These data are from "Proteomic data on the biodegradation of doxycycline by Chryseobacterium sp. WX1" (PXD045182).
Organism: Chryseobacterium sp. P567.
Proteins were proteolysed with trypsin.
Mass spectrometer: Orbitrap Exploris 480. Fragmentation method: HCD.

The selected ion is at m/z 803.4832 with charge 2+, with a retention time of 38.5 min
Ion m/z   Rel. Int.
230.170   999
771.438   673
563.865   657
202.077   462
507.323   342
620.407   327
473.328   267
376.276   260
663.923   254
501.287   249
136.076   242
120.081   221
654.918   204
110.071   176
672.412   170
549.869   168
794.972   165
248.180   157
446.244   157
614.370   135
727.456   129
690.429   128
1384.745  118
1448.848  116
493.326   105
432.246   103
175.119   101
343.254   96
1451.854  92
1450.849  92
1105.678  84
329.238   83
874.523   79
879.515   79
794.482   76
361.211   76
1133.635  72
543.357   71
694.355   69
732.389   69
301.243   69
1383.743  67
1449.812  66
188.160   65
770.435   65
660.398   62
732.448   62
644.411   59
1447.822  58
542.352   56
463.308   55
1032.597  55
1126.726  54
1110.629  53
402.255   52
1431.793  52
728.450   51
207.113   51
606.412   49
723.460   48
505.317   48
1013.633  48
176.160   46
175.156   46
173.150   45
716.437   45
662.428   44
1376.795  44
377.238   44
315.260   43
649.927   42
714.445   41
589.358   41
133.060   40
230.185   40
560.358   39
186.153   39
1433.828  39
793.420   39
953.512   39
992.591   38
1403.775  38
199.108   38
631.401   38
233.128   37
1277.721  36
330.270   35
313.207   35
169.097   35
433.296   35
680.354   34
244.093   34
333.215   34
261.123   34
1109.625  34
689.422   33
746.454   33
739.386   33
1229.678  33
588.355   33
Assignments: y1 at 376.276, y2 at 473.328, y4 at 631.401, y5 at 732.448, y6 at 879.515, y7 at 992.591, y8 at 1105.678, y10 at 1277.721, b1 at 329.238, b3 at 501.287, b4 at 614.370, b5 at 727.456, b6 at 874.523, b8 at 1032.597, b9 at 1133.635, a1 at 301.243, precursor-18^2 at 794.482, precursor-17^2 at 794.972, imm(F) at 120.081, intact tag at 230.170
ID: (tmt)-VGDLIFTGTPK(tmt) 0.99
Calculated mass: 1604.9543 Da
Matched intensity: 30%
Cleavages seen: 9 of 10
Precursor neutral mass: 1604.952 Da